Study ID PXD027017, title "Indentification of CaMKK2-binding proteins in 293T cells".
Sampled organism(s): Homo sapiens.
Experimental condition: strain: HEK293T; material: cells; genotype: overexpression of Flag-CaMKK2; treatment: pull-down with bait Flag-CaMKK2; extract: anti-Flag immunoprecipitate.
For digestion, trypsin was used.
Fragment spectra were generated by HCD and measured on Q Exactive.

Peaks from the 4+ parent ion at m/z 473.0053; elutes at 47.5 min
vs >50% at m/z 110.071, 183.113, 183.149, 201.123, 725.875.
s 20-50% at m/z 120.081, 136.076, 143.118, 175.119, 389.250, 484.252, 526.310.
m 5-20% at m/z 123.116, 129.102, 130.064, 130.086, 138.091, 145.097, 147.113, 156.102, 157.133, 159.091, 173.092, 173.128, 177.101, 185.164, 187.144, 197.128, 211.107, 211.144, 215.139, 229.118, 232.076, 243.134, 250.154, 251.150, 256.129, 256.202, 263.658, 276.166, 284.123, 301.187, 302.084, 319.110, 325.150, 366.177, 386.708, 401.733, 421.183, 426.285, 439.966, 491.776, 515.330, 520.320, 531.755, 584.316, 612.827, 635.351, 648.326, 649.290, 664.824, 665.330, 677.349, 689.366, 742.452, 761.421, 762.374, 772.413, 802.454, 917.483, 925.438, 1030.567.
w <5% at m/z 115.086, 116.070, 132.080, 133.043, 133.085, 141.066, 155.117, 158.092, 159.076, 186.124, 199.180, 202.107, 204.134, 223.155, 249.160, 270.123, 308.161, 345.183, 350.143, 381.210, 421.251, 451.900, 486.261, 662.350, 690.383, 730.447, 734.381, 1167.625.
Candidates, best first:
- EVPIPE[+57.0215]HIDIYHLTR - favoured
- EVPIPEH[+57.0215]IDIYHLTR - outside chance
The peaks do not settle the modification site.
From protein: ATP-binding cassette sub-family F member 2 (ABCF2, Q9UG63); Organism: Homo sapiens
Fragment assignments under the best match: 175.119 = y1, 276.166 = y2, 389.250 = y3, 526.310 = y4, 263.658 = y4++, 689.366 = y5, 802.454 = y6, 401.733 = y6++, 917.483 = y7, 1030.567 = y8, 1167.625 = y9, 584.316 = y9++, 677.349 = y10++, 451.900 = y10+++, 725.875 = y11++, 484.252 = y11+++, 229.118 = b2, 158.092 = y1-NH3, 186.124 = y3-H2O++, 211.107 = b2-H2O, 308.161 = b3-H2O, 201.123 = a2, 366.177 = int(HID), 421.183 = int(PE[+57.0215]H), 649.290 = int(PE[+57.0215]HID), 762.374 = int(PE[+57.0215]HIDI), 110.071 = imm(H), 136.076 = imm(Y)